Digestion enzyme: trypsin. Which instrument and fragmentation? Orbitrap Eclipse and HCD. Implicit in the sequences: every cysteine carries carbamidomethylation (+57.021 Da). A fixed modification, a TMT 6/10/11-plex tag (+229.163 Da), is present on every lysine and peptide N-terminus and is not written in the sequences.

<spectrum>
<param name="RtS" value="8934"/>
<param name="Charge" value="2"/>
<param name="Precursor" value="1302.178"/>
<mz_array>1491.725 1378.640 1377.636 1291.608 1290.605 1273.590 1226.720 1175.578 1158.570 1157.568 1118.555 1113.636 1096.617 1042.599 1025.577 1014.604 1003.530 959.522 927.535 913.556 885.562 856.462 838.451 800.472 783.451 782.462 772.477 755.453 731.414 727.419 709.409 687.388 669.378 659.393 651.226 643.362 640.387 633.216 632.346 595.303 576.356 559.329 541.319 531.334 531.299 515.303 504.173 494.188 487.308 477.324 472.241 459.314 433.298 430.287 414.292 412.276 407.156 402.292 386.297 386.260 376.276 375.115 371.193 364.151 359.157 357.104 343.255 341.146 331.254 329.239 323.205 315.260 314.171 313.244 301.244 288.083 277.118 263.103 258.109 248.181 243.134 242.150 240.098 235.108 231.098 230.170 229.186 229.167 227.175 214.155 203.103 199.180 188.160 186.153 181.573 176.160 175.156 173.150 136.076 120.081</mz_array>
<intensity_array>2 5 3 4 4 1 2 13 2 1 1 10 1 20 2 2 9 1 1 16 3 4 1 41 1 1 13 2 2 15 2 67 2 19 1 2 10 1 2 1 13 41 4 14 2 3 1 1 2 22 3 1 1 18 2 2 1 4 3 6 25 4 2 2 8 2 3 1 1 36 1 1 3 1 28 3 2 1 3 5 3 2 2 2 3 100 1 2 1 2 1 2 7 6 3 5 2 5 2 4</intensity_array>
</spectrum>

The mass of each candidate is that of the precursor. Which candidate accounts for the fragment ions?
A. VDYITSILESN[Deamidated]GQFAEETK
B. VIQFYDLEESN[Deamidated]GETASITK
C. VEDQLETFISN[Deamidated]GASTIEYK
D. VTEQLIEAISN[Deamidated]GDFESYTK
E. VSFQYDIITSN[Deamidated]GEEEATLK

Final answer: D, VTEQLIEAISN[Deamidated]GDFESYTK. Per candidate, the matched b and y ions number 3 for A, 3 for B, 2 for C, 19 for D and 2 for E.

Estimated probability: 0.99
Peak assignments: 120.081 (imm. F); 136.076 (imm. Y); 199.180 (LI-CO internal); 203.103 (TE-CO internal); 214.155 (QL-CO internal); 227.175 (LI internal); 230.170 (intact tag); 231.098 (TE internal); 235.108 (DF-CO internal); 240.098 (EQ-H2O internal); 242.150 (QL internal); 243.134 (IE internal); 258.109 (EQ internal); 263.103 (DF internal); 277.118 (FE internal); 288.083 (N[Deamidated]GD internal); 301.244 (a1); 314.171 (IEA internal); 329.239 (b1); 341.146 (TEQ-H2O internal); 359.157 (TEQ internal); 364.151 (FES internal); 371.193 (EQL internal); 375.115 (SN[Deamidated]GD internal); 376.276 (y1); 402.292 (a2); 412.276 (b2-H2O); 430.287 (b2); 459.314 (y2-H2O); 472.241 (TEQL internal); 477.324 (y2); 531.334 (a3); 541.319 (b3-H2O); 559.329 (b3); 640.387 (y3); 659.393 (a4); 669.378 (b4-H2O); 687.388 (b4); 709.409 (y4-H2O); 727.419 (y4); 772.477 (a5); 782.462 (b5-H2O); 783.451 (b5-NH3); 800.472 (b5); 838.451 (y5-H2O); 856.462 (y5); 885.562 (a6); 913.556 (b6); 1003.530 (y6); 1014.604 (a7); 1025.577 (b7-NH3); 1042.599 (b7); 1096.617 (b8-NH3); 1113.636 (b8); 1118.555 (y7); 1157.568 (y8-H2O); 1158.570 (y8-H2O isotope); 1175.578 (y8); 1226.720 (b9); 1273.590 (y9-NH3); 1290.605 (y9); 1291.608 (y9 isotope); 1377.636 (y10)